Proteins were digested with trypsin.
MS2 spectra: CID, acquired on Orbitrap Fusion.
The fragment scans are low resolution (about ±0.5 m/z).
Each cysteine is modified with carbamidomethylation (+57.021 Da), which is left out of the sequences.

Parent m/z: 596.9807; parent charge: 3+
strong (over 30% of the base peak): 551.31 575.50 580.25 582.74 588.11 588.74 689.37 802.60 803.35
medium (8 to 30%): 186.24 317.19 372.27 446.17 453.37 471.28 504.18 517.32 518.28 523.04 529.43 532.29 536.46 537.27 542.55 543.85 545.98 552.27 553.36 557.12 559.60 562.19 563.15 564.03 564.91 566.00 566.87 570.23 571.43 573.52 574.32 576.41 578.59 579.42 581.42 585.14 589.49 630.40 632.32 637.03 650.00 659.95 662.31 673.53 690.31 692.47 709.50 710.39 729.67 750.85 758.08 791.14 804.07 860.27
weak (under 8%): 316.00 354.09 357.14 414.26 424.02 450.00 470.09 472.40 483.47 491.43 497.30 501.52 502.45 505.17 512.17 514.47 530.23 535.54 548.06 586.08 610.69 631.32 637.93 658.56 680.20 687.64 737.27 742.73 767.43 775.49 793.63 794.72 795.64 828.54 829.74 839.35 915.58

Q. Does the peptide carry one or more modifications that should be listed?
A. No, none.

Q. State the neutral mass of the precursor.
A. First m/z − 1.00728, then × 3: 1787.920 Da.

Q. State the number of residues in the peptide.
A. Residue count: 16.

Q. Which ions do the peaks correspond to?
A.
317.19,y3
446.17,y4
517.32,y5
632.32,y6
689.37,y7
659.95,y12++
709.50,y13++
802.60,y14++
186.24,b2
372.27,b3
471.28,b4
414.26,b7++
579.42,b10++
637.03,b11++
472.40,b4 M+1
518.28,y5 M+1
690.31,y7 M+1

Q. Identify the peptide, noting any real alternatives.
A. GKWVKVESWGDAEAAR (confidence 99%)